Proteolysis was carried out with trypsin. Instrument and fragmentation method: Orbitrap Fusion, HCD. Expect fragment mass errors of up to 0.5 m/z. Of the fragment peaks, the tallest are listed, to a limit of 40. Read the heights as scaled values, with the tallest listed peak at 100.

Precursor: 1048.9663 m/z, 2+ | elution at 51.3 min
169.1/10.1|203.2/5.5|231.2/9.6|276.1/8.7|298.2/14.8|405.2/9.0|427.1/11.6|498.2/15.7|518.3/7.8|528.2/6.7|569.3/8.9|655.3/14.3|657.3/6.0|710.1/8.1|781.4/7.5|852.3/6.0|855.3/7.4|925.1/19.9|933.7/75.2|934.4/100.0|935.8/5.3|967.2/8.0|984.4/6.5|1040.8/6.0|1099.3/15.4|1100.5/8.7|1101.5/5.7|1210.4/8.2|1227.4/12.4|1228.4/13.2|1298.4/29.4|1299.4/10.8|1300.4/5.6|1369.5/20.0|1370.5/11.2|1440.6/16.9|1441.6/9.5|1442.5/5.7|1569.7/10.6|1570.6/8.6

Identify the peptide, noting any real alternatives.
TEPAEEAAAQDEAEHIEEK [firm, 99%]

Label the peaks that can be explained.
mz,ion
203.2,a2
231.2,b2
276.1,y2
405.2,y3
518.3,y4
528.2,b5
655.3,y5
657.3,b6
710.1,b7-H2O
781.4,b8-H2O
852.3,b9-H2O
855.3,y7
925.1,y17-H2O^2
933.7,y17^2
984.4,y8
1099.3,y9
1100.5,y9 M+1
1210.4,y10-NH3
1227.4,y10
1298.4,y11
1299.4,y11 M+1
1369.5,y12
1370.5,y12 M+1
1440.6,y13
1441.6,y13 M+1
1569.7,y14
1570.6,y14 M+1

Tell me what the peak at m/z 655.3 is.
m/z 655.3, ion y5, the last 5 residues (HIEEK), charge 1+.

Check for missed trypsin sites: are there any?
Zero missed sites.

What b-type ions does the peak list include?
b2, b5 and b6.